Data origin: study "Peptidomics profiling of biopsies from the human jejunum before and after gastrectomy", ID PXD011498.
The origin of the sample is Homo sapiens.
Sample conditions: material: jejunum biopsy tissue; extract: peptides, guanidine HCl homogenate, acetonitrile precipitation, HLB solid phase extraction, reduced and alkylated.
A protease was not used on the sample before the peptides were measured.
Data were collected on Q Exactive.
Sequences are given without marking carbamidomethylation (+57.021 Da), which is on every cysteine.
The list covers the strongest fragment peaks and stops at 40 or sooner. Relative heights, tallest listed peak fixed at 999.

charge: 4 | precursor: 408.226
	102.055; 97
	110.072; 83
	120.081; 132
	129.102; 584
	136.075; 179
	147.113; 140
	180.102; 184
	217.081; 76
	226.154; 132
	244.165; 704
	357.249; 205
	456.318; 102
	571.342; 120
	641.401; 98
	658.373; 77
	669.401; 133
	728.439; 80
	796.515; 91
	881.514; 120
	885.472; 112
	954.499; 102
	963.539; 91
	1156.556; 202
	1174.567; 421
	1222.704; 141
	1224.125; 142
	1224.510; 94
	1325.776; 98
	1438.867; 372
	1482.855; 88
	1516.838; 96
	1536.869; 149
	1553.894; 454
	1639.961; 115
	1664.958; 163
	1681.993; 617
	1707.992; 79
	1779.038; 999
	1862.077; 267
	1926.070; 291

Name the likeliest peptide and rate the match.
RDGKLVSESSDVLPK
Assignment confidence: 99%

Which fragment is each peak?
y_2: 244.165
y_1-H2O: 129.102
b_11: 1174.567
y_3: 357.249
b_11-H2O: 1156.556
y_1: 147.113
b_6: 669.401
y_2-H2O: 226.154
y_5: 571.342
b_8: 885.472
y_4: 456.318
b_9-H2O: 954.499
imm. E: 102.055
y_6: 658.373

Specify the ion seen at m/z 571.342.
The peak at m/z 571.342 comes from y_5, that is, the last 5 residues (DVLPK), charge 1+.